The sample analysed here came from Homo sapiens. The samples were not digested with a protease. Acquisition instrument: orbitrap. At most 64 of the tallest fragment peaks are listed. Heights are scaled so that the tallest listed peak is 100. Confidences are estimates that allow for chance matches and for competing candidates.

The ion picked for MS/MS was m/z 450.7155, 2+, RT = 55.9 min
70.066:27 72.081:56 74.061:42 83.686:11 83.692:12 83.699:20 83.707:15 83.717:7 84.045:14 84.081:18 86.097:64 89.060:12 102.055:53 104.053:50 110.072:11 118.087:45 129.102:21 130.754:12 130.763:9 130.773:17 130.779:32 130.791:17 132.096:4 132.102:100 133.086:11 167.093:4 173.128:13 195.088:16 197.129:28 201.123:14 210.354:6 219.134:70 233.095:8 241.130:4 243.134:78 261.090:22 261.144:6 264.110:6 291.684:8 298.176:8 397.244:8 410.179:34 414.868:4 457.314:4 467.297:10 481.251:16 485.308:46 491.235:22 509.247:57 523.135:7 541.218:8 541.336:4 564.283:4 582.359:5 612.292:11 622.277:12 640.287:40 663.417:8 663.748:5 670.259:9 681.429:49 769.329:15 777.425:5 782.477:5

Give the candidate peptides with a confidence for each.
GHSGAVMEL [0.99]

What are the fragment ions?
132.10 y(1), 261.14 y(2), 195.09 b(2), 410.18 b(5), 509.25 b(6), 640.29 b(7), 769.33 b(8), 243.13 y(2)-18, 264.11 b(3)-18, 491.24 b(6)-18, 622.28 b(7)-18, 167.09 a(2), 481.25 a(6), 612.29 a(7), 233.10 internal-ME-28, 261.09 internal-ME, 72.08 immonium V, 84.05 immonium E-18, 86.10 immonium L/I, 102.06 immonium E, 104.05 immonium M, 110.07 immonium H
Probably co-isolated: KLGSVPVTV [z=2] - 118.09 y(1), 219.13 y(2), 485.31 b(5), 582.36 b(6), 681.43 b(7), 782.48 b(8)